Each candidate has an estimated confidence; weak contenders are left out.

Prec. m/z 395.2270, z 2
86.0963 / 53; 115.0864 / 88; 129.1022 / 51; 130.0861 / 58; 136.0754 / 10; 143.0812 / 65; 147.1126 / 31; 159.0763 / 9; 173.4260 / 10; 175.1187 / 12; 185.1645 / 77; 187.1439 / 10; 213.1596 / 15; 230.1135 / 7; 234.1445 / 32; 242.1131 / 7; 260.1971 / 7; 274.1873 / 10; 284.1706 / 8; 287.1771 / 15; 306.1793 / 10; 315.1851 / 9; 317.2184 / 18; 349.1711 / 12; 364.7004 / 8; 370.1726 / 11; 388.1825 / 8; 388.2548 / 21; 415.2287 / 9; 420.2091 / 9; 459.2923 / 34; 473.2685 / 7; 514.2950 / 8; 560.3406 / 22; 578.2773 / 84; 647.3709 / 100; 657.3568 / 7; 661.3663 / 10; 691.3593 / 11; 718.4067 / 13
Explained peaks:
* 147.1126 = y1 +K
* 260.1971 = y2 +I
* 317.2184 = y3 +G
* 388.2548 = y4 +A
* 459.2923 = y5 +A
* 560.3406 = y6 +T
* 647.3709 = y7 +S
* 718.4067 = y8 +A
* 143.0812 = b2 +AA
* 230.1135 = b3 +S
* 129.1022 = y1-18
* 130.0861 = y1-17
* 315.1851 = y7-18^2+
* 115.0864 = a2
* 159.0763 = internal AS
* 86.0963 = imm L/I
Best match: AASTAAGIK [almost certain, 99%]
Elemental formula: C33H60N10O12
Calculated mass: 788.4392 Da
Precursor mass error: +0.3 ppm
Intensity explained: 59%
Bond coverage: 8 of 8
Stretches of unproven order: none
Probably mixed in: VISAADSK/2 at m/z 395.72, with b2 213.1596, y2 234.1445, y3 349.1711, y4 420.2091, y6 578.2773, y7 691.3593

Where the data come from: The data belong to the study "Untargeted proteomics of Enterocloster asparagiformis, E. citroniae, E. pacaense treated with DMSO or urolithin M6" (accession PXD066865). Sample conditions: material: cell lysate; treatment: vehicle (DMSO); time: 4 h. Digestion protease: trypsin. Measured on Orbitrap Fusion.